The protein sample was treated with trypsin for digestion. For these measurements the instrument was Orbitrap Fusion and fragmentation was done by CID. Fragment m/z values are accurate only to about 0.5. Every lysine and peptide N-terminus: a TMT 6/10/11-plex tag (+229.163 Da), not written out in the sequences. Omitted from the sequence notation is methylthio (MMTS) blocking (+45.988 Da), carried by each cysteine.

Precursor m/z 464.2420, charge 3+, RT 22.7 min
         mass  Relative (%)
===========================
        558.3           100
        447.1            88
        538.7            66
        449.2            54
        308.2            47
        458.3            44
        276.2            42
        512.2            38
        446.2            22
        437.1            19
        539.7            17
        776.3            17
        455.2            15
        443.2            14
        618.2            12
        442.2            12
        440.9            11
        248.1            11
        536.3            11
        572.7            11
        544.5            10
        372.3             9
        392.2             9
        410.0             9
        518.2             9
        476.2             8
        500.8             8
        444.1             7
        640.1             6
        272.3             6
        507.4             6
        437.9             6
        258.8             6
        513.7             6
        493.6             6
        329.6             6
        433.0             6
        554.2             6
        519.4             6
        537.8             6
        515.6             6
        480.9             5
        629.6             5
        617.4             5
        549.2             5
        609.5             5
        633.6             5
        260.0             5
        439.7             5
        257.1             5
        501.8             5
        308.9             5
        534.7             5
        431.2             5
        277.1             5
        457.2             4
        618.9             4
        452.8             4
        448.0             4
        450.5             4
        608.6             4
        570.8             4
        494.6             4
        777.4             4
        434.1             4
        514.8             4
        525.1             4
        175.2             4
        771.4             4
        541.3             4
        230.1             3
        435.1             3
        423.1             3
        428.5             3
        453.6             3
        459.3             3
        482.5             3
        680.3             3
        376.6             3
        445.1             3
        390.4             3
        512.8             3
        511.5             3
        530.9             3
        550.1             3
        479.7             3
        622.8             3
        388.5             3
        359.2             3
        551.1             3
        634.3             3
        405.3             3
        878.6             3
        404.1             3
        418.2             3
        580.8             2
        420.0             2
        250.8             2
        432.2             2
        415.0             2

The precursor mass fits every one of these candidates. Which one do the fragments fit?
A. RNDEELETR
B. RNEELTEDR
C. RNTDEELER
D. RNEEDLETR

Option A.

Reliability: 0.90
Peaks accounted for:
558.3: b7^2
308.2: b3^2
458.3: precursor-H2O^3
276.2: y2
446.2: y7^2
437.1: b5^2 or y7-H2O^2
776.3: y6
518.2: y4
777.4: y6 M+1